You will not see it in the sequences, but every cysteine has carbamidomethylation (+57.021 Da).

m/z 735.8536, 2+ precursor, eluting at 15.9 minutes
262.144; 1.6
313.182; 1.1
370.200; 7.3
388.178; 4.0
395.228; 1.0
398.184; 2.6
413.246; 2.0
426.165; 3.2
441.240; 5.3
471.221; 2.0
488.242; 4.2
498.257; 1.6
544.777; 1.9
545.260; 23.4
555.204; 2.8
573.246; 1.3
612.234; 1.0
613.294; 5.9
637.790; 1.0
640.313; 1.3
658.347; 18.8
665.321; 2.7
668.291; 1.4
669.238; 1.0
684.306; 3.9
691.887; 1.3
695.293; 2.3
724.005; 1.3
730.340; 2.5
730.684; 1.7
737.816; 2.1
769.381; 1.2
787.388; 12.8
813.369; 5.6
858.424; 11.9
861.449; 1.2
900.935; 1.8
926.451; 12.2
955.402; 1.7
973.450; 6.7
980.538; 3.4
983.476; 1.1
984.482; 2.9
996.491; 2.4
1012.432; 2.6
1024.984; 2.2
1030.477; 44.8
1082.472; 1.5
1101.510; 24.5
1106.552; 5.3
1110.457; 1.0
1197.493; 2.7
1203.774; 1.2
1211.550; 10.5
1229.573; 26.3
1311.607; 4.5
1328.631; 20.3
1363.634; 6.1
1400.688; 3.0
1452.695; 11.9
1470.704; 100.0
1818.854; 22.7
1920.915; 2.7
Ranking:
1) AAVQAGDAELGPESR: 0.99
Chemical formula: C60H99N19O24 | Error: -12.5 ppm | Intensity explained: 73% | Bond coverage: 10 of 14 | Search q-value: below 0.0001 | Observed mass: 1469.693 Da | Stretches of unproven order: P12-R15
What each peak is:
262.144; 1.6 none
313.182; 1.1 none
370.200; 7.3 none
388.178; 4.0 none
395.228; 1.0 none
398.184; 2.6 none
413.246; 2.0 a_5
426.165; 3.2 none
441.240; 5.3 b_5
471.221; 2.0 y_4-17
488.242; 4.2 y_4
498.257; 1.6 none
544.777; 1.9 none
545.260; 23.4 y_5
555.204; 2.8 none
573.246; 1.3 none
612.234; 1.0 none
613.294; 5.9 b_7
637.790; 1.0 none
640.313; 1.3 none
658.347; 18.8 y_6
665.321; 2.7 none
668.291; 1.4 none
669.238; 1.0 none
684.306; 3.9 none
691.887; 1.3 none
695.293; 2.3 none
724.005; 1.3 none
730.340; 2.5 none
730.684; 1.7 none
737.816; 2.1 none
769.381; 1.2 y_7-18
787.388; 12.8 y_7
813.369; 5.6 b_9
858.424; 11.9 y_8
861.449; 1.2 none
900.935; 1.8 none
926.451; 12.2 b_10
955.402; 1.7 none
973.450; 6.7 y_9
980.538; 3.4 none
983.476; 1.1 b_11
984.482; 2.9 none
996.491; 2.4 none
1012.432; 2.6 none
1024.984; 2.2 none
1030.477; 44.8 y_10
1082.472; 1.5 none
1101.510; 24.5 y_11
1106.552; 5.3 none
1110.457; 1.0 none
1197.493; 2.7 none
1203.774; 1.2 none
1211.550; 10.5 y_12-18
1229.573; 26.3 y_12
1311.607; 4.5 y_13-17
1328.631; 20.3 y_13
1363.634; 6.1 none
1400.688; 3.0 none
1452.695; 11.9 none
1470.704; 100.0 parent
1818.854; 22.7 none
1920.915; 2.7 none

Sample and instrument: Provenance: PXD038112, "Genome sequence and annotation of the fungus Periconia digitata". Organism: Periconia digitata. Mycelium ground in liquid nitrogen, sequential Tris/NaCl/urea/guanidine extraction, reduction, alkylation, trypsin digestion, C18 cleanup; nanoUHPLC timsTOF Pro PASEF DDA, Aurora C18 column, 57 min gradient. Proteins were proteolysed with trypsin. The peptides were measured on timsTOF Pro.